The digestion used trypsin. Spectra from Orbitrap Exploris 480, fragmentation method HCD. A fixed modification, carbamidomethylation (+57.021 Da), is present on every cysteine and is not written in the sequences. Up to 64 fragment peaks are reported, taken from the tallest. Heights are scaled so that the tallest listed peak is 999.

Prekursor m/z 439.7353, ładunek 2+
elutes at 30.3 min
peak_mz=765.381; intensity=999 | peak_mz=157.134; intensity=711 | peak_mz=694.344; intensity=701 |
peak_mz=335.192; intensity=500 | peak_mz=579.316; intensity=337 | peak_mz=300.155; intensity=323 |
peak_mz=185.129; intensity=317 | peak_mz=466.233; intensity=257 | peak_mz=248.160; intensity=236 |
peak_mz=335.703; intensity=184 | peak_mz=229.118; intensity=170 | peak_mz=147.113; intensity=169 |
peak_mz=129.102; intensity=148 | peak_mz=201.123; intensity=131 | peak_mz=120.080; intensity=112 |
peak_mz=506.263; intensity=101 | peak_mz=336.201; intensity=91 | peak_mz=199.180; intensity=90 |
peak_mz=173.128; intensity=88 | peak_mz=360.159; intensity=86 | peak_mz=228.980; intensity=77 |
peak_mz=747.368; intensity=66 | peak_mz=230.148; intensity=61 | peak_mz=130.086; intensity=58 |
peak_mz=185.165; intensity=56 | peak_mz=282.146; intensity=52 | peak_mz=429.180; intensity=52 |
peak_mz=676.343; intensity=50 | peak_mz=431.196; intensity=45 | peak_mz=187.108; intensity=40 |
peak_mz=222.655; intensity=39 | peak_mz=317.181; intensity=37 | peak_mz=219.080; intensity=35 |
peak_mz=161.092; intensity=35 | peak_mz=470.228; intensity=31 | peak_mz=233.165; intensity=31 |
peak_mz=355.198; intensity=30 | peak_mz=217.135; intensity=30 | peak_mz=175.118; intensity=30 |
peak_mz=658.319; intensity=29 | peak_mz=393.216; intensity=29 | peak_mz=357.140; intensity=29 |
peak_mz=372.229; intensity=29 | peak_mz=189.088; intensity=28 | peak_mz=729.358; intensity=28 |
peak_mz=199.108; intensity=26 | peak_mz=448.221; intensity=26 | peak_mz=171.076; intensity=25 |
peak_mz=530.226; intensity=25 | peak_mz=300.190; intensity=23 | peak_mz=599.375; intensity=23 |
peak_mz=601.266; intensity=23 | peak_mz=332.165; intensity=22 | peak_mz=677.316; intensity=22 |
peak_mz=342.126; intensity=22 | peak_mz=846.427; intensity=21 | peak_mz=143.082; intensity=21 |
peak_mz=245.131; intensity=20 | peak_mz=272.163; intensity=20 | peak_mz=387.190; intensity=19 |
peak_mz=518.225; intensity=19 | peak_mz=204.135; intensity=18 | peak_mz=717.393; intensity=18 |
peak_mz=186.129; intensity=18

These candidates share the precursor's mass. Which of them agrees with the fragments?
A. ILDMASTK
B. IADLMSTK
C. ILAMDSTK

B; IADLMSTK.

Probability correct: 0.99
Ions assigned: y7 (765.381) | a2 (157.134) | y6 (694.344) | y3 (335.192) | y5 (579.316) | b3 (300.155) | b2 (185.129) | y4 (466.233) | y2 (248.160) | int. DL (229.118) | y1 (147.113) | y1-H2O (129.102) | int. DL-CO (201.123) | int. DLM (360.159) | y7-H2O (747.368) | y2-H2O (230.148) | y1-NH3 (130.086) | b3-H2O (282.146) | int. ADLM (431.196) | y3-H2O (317.181) | int. MS (219.080) | int. ST-CO (161.092) | int. LM-CO (217.135) | int. ST (189.088) | y4-H2O (448.221) | int. ST-H2O (171.076) | int. LMS (332.165) | y6-NH3 (677.316) | int. LM (245.131) | a3 (272.163)